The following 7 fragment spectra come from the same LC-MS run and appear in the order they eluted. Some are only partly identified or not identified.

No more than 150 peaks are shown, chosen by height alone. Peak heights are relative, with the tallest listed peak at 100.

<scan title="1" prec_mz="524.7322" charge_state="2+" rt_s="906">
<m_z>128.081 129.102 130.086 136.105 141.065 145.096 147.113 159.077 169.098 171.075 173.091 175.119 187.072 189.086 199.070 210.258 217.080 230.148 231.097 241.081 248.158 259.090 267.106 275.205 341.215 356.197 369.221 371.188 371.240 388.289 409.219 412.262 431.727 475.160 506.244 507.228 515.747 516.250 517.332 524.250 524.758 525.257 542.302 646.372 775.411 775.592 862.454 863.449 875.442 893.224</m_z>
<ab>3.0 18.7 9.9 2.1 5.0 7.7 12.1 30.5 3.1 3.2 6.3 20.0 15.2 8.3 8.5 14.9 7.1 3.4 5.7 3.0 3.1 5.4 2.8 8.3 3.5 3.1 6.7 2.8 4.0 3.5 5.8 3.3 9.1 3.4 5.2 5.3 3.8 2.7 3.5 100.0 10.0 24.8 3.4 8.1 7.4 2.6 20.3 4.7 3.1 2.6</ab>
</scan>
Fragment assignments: no ion series assigned
Peptide: no confident match

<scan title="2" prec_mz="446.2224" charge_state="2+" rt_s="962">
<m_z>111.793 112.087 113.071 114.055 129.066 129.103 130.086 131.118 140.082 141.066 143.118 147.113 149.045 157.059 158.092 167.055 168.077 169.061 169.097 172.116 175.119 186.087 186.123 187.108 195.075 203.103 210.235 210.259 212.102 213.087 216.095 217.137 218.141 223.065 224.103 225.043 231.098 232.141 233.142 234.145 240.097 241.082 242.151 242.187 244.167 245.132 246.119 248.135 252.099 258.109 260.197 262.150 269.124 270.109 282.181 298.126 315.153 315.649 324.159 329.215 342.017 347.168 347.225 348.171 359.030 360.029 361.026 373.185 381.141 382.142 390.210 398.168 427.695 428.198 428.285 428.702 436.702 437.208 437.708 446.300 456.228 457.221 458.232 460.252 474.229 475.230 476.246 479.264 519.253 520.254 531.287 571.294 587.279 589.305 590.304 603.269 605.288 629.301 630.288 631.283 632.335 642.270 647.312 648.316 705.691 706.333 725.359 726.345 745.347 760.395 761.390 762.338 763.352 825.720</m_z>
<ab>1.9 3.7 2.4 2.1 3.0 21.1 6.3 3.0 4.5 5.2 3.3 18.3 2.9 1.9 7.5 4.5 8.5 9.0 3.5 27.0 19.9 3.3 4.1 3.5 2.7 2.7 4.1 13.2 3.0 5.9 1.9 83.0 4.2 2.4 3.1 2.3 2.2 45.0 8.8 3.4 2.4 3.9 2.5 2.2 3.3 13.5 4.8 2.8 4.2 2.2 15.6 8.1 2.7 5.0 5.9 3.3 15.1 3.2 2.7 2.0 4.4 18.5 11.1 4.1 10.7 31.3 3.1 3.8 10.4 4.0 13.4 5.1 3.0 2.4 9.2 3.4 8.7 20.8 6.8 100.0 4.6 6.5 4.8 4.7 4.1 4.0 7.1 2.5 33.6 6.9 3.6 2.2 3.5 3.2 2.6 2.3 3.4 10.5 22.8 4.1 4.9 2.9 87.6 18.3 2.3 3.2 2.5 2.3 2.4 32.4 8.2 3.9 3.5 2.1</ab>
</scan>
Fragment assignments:
y1 +R	175.119
y3 +NT	390.210
y4 +E	519.253
y5 +Q	647.312
y5^2	324.159
y6 +L	760.395
b2 +ML	245.132
y1-NH3	158.092
y5-H2O	629.301
y5-NH3	630.288
y5-H2O^2	315.153
y5-NH3^2	315.649
a2	217.137
int QE-H2O	240.097
int LQ	242.151
int QE	258.109
R-NH3 immonium	112.087
a2 isotope	218.141
y4 isotope	520.254
y5 isotope	648.316
Peptide: MLQENTR - 90%
Elemental formula: C35H62N12O13S; Precursor error: +2.5 ppm; Intensity explained: 37%; Bonds covered: 5 of 6

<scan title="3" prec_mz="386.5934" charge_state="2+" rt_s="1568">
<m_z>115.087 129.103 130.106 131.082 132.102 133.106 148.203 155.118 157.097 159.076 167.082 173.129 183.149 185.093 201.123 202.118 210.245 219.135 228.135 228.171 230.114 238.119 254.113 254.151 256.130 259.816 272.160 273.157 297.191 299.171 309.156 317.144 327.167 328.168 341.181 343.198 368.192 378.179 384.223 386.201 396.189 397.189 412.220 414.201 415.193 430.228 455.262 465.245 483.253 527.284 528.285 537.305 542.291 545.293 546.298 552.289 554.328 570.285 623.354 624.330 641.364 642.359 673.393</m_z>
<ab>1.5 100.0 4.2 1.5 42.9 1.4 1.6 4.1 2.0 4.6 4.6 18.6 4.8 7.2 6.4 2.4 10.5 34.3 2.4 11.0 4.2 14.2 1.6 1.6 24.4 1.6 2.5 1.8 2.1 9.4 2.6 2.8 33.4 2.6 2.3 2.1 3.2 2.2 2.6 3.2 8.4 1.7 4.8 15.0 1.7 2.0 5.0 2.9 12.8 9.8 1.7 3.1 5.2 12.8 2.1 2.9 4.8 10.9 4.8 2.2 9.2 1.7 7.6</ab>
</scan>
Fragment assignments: no ion series assigned
Peptide: not identified

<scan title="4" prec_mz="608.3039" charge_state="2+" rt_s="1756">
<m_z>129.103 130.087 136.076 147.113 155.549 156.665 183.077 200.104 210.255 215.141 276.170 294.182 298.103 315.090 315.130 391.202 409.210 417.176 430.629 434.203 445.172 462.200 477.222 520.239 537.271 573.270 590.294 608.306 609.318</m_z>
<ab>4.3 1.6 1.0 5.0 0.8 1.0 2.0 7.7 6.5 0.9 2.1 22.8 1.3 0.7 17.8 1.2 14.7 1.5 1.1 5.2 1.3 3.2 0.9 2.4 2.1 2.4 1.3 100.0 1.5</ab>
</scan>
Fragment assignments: no ion series assigned
Peptide: not identified

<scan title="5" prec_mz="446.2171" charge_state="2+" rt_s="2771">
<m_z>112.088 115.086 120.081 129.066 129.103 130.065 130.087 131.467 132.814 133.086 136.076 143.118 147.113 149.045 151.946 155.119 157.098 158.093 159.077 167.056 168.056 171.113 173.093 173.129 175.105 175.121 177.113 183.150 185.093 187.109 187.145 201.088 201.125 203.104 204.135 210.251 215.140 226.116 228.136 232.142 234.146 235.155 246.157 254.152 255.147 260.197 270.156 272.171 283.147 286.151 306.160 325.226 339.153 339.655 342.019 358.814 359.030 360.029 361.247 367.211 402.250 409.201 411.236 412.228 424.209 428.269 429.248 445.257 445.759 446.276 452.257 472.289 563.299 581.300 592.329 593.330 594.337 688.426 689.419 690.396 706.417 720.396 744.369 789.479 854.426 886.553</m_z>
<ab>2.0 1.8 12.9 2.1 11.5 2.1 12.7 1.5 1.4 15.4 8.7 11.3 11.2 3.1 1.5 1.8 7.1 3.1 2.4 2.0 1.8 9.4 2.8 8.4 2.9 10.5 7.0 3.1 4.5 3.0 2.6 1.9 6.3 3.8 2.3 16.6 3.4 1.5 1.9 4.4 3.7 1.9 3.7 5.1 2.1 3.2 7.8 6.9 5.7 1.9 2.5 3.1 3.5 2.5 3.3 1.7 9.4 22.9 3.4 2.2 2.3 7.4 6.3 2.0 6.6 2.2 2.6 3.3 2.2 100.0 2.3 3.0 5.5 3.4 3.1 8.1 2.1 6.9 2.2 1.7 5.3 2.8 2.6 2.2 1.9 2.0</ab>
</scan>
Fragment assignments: no ion series assigned
Peptide: no confident match

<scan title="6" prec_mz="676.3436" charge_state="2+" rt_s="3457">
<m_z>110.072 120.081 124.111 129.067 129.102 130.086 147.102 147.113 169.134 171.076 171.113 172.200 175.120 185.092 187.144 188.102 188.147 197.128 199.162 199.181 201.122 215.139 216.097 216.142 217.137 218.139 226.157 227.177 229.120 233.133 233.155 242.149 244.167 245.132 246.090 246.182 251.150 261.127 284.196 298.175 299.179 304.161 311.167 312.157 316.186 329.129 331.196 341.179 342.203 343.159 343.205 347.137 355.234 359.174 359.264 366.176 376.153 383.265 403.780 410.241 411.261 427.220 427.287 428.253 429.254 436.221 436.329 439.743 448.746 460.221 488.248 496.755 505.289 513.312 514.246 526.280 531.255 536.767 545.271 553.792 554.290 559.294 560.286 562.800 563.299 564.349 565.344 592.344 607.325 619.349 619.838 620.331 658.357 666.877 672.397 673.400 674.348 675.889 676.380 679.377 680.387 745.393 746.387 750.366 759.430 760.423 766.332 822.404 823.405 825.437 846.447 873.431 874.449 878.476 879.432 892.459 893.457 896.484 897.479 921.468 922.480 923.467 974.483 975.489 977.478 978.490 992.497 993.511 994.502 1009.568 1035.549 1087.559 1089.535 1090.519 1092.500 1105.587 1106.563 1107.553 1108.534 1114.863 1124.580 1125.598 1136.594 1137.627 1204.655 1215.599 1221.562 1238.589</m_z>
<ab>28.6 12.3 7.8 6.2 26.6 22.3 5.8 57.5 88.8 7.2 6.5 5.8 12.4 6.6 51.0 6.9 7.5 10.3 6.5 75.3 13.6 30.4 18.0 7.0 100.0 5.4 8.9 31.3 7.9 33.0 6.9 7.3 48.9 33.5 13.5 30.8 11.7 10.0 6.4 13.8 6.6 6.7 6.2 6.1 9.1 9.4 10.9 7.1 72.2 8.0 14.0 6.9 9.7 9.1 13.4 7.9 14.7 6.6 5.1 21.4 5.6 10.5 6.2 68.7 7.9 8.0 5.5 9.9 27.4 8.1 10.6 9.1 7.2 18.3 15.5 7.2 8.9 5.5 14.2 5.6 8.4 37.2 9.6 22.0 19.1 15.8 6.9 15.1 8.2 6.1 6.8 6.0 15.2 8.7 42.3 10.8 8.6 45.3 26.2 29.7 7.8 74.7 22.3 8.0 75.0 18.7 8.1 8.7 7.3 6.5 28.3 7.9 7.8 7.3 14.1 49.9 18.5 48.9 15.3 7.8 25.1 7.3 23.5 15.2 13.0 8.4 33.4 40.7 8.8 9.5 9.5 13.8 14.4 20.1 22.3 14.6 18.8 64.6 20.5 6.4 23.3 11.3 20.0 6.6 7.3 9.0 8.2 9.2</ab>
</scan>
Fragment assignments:
y1 +K	147.113
y2 +P	244.167
y3 +S	331.196
y4 +P	428.253
y5 +M	559.294
y6 +V	658.357
y7 +S	745.393
y8 +F	892.459
y9 +T	993.511
y10 +N	1107.553
y10^2	554.290
y11 +M	1238.589
b2 +IM	245.132
b3 +N	359.174
b4 +T	460.221
b10	1108.534
y1-H2O	129.102
y1-NH3	130.086
y2-H2O	226.157
y4-H2O	410.241
y8-H2O	874.449
y9-H2O^2	488.248
y10-H2O	1089.535
y10-H2O^2	545.271
y11-NH3	1221.562
b10-H2O	1090.519
a2	217.137
int MNT-H2O	329.129
int MNT	347.137
F immonium	120.081
a2 isotope	218.139
y4 isotope	429.254
y8 isotope	893.457
Peptide: IMNTFSVMPSPK - 99%
Elemental formula: C60H98N14O17S2; Precursor error: +3.7 ppm; Intensity explained: 33%; Bonds covered: 11 of 11
Further peaks fit a co-eluting peptide: TLTIVDTGIGMTK, charge 2, m/z 675.37; its peaks: b2 215.139, b3 316.186, y4 436.221, y8 822.404, y9 921.468

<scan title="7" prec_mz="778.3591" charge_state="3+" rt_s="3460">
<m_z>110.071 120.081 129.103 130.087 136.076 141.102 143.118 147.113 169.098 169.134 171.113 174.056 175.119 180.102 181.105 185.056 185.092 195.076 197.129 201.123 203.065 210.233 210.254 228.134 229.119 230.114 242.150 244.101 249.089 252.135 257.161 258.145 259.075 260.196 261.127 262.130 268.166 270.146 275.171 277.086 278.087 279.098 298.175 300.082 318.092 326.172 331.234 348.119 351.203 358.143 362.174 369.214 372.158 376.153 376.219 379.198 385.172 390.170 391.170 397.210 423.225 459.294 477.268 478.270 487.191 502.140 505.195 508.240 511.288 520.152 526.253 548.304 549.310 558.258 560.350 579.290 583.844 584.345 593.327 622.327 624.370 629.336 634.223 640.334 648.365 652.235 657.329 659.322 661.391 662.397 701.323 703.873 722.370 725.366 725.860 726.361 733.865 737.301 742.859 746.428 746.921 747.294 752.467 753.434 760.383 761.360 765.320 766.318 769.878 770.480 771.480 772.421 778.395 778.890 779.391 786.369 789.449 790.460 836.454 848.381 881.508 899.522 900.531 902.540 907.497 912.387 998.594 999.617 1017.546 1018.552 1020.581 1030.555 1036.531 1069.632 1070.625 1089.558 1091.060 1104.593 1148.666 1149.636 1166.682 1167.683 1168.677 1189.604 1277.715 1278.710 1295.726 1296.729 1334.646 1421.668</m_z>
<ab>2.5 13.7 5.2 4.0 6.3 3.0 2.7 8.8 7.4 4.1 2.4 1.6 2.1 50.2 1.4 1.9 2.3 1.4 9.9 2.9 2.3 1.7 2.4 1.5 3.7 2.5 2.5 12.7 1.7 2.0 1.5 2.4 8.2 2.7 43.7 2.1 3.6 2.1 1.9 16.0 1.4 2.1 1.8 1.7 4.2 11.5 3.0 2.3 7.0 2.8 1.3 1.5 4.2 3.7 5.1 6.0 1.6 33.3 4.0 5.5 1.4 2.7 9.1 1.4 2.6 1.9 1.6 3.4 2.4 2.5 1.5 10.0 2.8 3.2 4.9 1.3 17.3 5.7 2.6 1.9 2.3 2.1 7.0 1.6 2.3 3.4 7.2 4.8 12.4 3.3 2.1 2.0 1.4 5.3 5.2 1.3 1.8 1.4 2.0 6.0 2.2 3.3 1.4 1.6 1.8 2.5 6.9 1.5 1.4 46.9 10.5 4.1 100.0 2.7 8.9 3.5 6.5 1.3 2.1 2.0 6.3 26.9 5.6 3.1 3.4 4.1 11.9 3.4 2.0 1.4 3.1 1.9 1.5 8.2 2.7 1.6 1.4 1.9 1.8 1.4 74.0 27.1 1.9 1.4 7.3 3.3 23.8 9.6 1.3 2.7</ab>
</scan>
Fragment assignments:
y1 +K	147.113
y2 +Q	275.171
y3 +T	376.219
y4 +T	477.268
y5 +A	548.304
y6 +L	661.391
y7 +Q	789.449
y8 +L	902.540
y9 +D	1017.546
y10 +S	1104.593
y12 +DD	1334.646
y13 +S	1421.668
b2 +EM(ox)	277.086
b3 +V	376.153
b4 +E	505.195
b5 +M(ox)	652.235
b6 +L	765.320
b7 +F	912.387
y1-H2O	129.103
y1-NH3	130.087
y2-H2O	257.161
y2-NH3	258.145
y3-NH3^2	180.102
y7-NH3	772.421
y12-NH3^2	659.322
b2-H2O	259.075
b3-H2O	358.143
b4-H2O	487.191
b5-H2O	634.223
b6-CH4SO	701.323
b6-H2O	747.294
a2	249.089
int SDD-H2O	300.082
int SDD	318.092
int EM(ox)L-H2O	372.158
int EM(ox)L	390.170
F immonium	120.081
b2 isotope	278.087
int EM(ox)L isotope	391.170
y4 isotope	478.270
y5 isotope	549.310
y6 isotope	662.397
b6 isotope	766.318
y7 isotope	790.460
y9 isotope	1018.552
Peptide: EM(ox)VEM(ox)LFSDDSDLQLATTQK - 99%
Elemental formula: C97H157N23O39S2; Precursor error: +4.5 ppm; Intensity explained: 28%; Bonds covered: 17 of 19

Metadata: Taxon: Homo sapiens. Enzymatic digestion was performed using trypsin. Fragmentation: HCD; instrument: LTQ Orbitrap.